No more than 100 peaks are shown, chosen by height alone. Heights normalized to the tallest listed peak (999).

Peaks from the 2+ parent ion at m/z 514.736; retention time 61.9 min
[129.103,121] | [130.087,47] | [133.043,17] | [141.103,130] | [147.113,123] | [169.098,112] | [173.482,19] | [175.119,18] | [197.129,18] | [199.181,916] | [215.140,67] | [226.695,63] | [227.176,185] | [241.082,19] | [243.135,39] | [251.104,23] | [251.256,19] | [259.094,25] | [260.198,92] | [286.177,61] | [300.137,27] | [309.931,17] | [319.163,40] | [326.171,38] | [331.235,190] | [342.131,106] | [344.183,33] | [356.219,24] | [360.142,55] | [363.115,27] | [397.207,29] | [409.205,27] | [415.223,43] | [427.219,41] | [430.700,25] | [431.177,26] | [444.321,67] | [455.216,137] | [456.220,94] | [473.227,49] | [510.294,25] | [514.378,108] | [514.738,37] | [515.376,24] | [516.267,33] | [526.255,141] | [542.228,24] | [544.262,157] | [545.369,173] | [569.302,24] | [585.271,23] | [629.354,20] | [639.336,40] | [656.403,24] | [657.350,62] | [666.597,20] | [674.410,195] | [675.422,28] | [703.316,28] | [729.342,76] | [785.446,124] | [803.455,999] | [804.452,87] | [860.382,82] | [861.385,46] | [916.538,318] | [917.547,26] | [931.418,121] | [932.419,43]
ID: PAMC(cam)IHGDK
Probability correct: 90%
Modifications: carbamidomethylation on C4 | Molecular formula: C42H69N13O13S2 | Calculated mass: 1027.4579 Da | Backbone bonds with an ion: 6 of 8 | Specificity: one end was not made by the enzyme | Order not shown by the fragments: I5-H6, G7-D8
Marked peaks: a2 141.10 | y1 147.11 | y1-H2O 129.10 | y8 931.42 | b2 169.10 | y7 860.38 | y6 729.34 | y1-NH3 130.09 | y7+i 861.39 | y8+i 932.42 | y3 319.16 | parent^2 514.74 | b3 300.14 | y7^2 430.70 | y5 569.30 | imm(C(cam)) 133.04

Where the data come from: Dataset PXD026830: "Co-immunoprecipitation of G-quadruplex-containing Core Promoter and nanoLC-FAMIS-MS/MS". Sample origin: Homo sapiens. Sample details: strain: HEK293T; material: nuclear extract; extract: pull-down with biotinylated G4-containing core promoter DNA; treatment: vehicle (DMSO). Peptides were produced with trypsin as the protease. Fragmentation by HCD; spectra measured on Orbitrap Exploris 480.